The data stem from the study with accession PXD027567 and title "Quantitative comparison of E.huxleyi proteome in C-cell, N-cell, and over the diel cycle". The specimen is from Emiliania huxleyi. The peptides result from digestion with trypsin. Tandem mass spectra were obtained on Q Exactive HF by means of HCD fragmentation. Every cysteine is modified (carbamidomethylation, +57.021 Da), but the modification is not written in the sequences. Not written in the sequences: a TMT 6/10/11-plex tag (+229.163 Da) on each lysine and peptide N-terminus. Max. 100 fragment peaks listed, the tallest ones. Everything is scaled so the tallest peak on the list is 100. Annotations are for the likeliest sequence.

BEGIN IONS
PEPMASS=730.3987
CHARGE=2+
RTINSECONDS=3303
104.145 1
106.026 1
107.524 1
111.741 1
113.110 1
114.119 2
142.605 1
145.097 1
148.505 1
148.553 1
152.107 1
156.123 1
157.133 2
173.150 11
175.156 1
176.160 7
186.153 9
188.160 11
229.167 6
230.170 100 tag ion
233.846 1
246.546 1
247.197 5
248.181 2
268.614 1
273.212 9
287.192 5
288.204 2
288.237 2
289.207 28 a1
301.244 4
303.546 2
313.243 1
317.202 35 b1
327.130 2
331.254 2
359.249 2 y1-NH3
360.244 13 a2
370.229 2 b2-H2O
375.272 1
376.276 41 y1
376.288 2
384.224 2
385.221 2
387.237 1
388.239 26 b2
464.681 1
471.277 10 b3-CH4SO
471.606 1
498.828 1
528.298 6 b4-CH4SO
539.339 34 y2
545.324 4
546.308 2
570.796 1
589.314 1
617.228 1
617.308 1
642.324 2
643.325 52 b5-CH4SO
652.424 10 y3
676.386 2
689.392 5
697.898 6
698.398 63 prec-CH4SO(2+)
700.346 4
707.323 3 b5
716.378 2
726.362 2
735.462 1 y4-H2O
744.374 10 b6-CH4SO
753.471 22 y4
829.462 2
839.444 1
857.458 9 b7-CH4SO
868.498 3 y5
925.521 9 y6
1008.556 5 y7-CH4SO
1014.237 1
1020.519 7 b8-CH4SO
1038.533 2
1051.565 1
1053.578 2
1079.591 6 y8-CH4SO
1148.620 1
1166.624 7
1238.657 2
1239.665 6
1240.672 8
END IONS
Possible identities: {"SAM[+15.9949]GDTIYK": "99%"}
Precursor error: +2.4 ppm; Measured neutral mass: 1458.783 Da